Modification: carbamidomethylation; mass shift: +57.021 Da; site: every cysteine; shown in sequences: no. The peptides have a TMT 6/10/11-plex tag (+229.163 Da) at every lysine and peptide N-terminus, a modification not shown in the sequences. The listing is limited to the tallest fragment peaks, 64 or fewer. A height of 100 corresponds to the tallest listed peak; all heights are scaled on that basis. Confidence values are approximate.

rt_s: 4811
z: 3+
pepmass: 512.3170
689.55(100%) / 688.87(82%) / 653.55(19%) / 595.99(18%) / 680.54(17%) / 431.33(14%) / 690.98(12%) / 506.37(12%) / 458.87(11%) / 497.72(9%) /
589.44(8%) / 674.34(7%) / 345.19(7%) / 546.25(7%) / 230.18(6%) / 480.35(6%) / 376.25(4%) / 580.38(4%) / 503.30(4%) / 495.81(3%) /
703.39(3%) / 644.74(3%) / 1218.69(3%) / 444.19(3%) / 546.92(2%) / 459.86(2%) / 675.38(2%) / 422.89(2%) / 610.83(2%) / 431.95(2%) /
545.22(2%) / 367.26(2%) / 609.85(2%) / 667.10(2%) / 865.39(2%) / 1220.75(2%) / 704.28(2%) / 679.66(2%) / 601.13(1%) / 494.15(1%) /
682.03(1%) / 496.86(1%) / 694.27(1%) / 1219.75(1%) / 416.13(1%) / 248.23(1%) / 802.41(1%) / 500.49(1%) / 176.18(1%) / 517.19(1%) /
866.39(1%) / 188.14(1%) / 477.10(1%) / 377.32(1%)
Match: DVTEQKK
Conf.: confident
Modified residues: only the fixed ones | Elemental formula: C59[13C]12H122N13[15N]3O20 | Precursor mass error: -2.8 ppm | Backbone bonds with an ion: 6 of 6 | Neutral mass: 1533.929 Da
Fragment annotation: b1 = 345.19, y1 = 376.25, y1+i = 377.32, y3²⁺ = 431.33, b2 = 444.19, y4²⁺ = 495.81, prec-H2O³⁺ = 506.37, y5²⁺ = 546.25, b6²⁺ = 580.38, y6²⁺ = 595.99, b4 = 674.34, b4+i = 675.38, b5 = 802.41

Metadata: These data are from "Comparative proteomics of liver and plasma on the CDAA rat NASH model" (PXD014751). The material is from Rattus norvegicus. Liver homogenised, or plasma depleted of six abundant proteins; SDS denaturation, TCEP/iodoacetamide, acetone precipitation, trypsin/LysC digest, TMT labelling, high-pH reversed-phase fractionation into 8 fractions; nanoLC C18 75 cm, Orbitrap Fusion Lumos SPS-MS3. The sample: strain: Han Wistar (RjHan:WI); time: 12 weeks on diet; diet: CDAA and CSAA animals mixed in one TMT plex. Proteolytic enzyme: trypsin. Setup: Orbitrap Fusion Lumos, CID. Fragments were measured at unit resolution, so match them within 0.5 m/z.